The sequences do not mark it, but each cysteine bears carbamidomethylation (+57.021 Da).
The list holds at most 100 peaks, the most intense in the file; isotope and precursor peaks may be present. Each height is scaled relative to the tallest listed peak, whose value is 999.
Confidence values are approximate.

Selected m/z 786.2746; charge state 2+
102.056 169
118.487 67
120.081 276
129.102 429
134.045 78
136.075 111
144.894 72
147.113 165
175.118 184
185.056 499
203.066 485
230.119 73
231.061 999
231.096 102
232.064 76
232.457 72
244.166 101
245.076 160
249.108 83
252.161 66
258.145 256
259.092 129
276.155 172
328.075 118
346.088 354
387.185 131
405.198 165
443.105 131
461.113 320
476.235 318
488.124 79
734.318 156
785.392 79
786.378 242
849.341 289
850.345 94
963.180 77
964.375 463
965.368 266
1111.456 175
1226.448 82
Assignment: DDDDFDDEEAEEK 99%
PTMs: none
Mass error: -5.4 ppm
Share of listed intensity explained: 71%
Termini: one end was not made by the enzyme
Residues the ladder does not order: none
Fragment ions:
147.113	y1
276.155	y2
405.198	y3
476.235	y4
734.318	y6
849.341	y7
964.375	y8
231.061	b2
346.088	b3
461.113	b4
129.102	y1-H2O
258.145	y2-H2O
387.185	y3-H2O
328.075	b3-H2O
443.105	b4-H2O
203.066	a2
231.096	EE-CO internal
245.076	DE internal
259.092	EE internal
102.056	Imm-E
120.081	Imm-F
232.064	b2 iso1
850.345	y7 iso1

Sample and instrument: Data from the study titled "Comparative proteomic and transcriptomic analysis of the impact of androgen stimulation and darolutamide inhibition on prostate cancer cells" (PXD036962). Taxon: Homo sapiens. Conditions of this sample: strain: VCaP; material: prostate cancer cell line. Digestion enzyme: trypsin. Fragment spectra were generated by HCD and measured on Q Exactive Plus.